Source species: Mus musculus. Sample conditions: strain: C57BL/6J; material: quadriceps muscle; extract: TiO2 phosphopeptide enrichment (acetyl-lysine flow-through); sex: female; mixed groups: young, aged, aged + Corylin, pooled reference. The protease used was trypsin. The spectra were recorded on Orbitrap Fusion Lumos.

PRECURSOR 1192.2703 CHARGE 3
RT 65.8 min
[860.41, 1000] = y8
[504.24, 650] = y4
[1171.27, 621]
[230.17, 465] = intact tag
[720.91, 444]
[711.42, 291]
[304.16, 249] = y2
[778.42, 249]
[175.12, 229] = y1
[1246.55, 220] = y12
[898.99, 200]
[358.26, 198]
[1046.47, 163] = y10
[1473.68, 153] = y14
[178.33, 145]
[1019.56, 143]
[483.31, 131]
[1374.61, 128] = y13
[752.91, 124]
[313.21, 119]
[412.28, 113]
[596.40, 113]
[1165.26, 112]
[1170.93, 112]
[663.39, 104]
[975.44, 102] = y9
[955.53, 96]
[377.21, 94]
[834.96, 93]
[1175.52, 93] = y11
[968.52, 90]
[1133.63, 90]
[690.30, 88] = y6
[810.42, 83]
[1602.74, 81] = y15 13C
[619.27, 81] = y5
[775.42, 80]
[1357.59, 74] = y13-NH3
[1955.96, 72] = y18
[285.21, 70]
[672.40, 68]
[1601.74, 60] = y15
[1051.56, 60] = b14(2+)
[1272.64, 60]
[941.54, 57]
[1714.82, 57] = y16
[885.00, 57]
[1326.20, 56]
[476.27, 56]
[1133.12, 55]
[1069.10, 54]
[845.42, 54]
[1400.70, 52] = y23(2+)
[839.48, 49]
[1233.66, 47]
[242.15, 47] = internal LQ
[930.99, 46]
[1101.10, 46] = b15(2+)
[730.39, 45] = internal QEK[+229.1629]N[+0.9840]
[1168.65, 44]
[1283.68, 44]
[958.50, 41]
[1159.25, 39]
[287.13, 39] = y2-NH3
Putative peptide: [+229.1629]-MVALMQEK[+229.1629]N[+0.9840]DLQLQVQAEADGLADAEER
Posterior probability: 0.55
Alternative assignments: [+229.1629]-MVALMQ[+0.9840]EK[+229.1629]NDLQLQVQAEADGLADAEER - 0.40
Positional isomers that this scan does not fully resolve.
Protein: Myosin-4 (Myh4, Q5SX39)